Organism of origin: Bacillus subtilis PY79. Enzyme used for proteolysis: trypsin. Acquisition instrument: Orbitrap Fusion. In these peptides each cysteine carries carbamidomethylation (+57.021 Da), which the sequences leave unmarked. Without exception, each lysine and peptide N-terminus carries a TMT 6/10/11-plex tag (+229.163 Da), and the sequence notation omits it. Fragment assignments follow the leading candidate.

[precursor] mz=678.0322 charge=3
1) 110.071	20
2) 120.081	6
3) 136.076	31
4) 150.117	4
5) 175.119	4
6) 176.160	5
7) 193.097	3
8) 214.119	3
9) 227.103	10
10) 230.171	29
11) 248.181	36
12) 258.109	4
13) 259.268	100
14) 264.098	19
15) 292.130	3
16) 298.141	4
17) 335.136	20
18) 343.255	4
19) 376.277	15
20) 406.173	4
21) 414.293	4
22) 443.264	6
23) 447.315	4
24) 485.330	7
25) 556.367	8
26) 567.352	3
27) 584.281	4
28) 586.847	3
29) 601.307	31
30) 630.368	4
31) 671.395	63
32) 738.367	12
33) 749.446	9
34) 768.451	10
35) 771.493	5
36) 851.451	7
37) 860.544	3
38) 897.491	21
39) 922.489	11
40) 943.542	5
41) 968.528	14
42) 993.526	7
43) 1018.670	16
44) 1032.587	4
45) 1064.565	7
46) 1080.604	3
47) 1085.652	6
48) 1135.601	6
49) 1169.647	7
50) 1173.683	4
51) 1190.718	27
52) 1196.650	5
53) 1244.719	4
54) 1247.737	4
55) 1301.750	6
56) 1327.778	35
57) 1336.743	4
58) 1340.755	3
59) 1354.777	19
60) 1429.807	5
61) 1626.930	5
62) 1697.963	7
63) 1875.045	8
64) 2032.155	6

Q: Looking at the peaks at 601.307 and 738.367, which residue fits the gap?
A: The gap amounts to 137.060; the matching residue is histidine (H) at residue mass 137.059.

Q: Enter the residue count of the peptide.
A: Length: 18 residues.

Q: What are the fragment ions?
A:
| m/z | ion |
|---|---|
| 175.119 | y1 +R |
| 601.307 | y5 |
| 738.367 | y6 +H |
| 851.451 | y7 +I |
| 922.489 | y8 +A |
| 993.526 | y9 +A |
| 1064.565 | y10 +A |
| 1135.601 | y11 +A |
| 343.255 | b1 +L |
| 414.293 | b2 +A |
| 485.330 | b3 +A |
| 556.367 | b4 +A |
| 671.395 | b5 +D |
| 768.451 | b6 +P |
| 897.491 | b7 +E |
| 968.528 | b8 +A |
| 584.281 | y5-NH3 |
| 214.119 | int. AAA |
| 258.109 | int. AAD |
| 298.141 | int. PEA |
| 110.071 | imm H |
| 230.171 | tag ion |

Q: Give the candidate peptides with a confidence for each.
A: LAAADPEAAAAIHPNNTR (confidence 0.99)

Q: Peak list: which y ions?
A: y1, y5, y6, y7, y8, y9, y10 and y11.

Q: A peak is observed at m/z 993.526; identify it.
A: The signal at m/z 993.526 corresponds to y9, namely the last 9 residues (AAIHPNNTR), charge 1+.

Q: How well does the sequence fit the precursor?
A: The m/z should be 678.0306 in theory, so the error is +2.3 ppm.